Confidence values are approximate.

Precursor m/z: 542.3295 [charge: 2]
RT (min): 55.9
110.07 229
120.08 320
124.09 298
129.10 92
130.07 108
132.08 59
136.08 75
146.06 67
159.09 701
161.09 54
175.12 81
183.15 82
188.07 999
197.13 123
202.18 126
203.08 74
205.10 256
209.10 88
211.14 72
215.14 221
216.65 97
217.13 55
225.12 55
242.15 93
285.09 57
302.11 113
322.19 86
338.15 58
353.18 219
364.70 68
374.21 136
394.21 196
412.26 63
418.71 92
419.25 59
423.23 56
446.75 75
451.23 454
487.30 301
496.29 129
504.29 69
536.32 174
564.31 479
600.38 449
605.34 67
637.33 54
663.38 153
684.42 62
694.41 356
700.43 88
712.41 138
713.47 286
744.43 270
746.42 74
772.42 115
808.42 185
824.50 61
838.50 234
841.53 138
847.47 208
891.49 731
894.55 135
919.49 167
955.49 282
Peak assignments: 175.12 y1 +R | 374.21 y3 +AQ | 487.30 y4 +I | 600.38 y5 +I | 713.47 y6 +L | 841.53 y7 +Q | 824.50 y7-NH3 | 225.12 b2-H2O | 353.18 b3-H2O | 215.14 a2
Proposed peptide: ELQLIIAQR, 0.99
Modifications: none; Calculated mass: 1082.6448 Da; Explained intensity: 17%; Bond coverage: 6 of 8; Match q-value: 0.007; From protein: Protein WWC3 (WWC3, Q9ULE0); Location: 407-415; Taxon: Homo sapiens; Observed mass: 1082.644 Da

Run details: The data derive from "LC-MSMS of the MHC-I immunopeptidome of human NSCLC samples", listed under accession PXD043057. Taxonomy: Homo sapiens. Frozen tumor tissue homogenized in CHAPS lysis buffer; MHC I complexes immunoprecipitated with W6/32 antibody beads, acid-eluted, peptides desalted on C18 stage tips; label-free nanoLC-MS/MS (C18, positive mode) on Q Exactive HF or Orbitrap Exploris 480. Experimental condition: material: lung tumor tissue; clinical group: non-small cell lung carcinoma; extract: MHC class I immunoprecipitation (W6/32), eluted peptides. Was there a digestion step? No, the peptides were measured without protease treatment.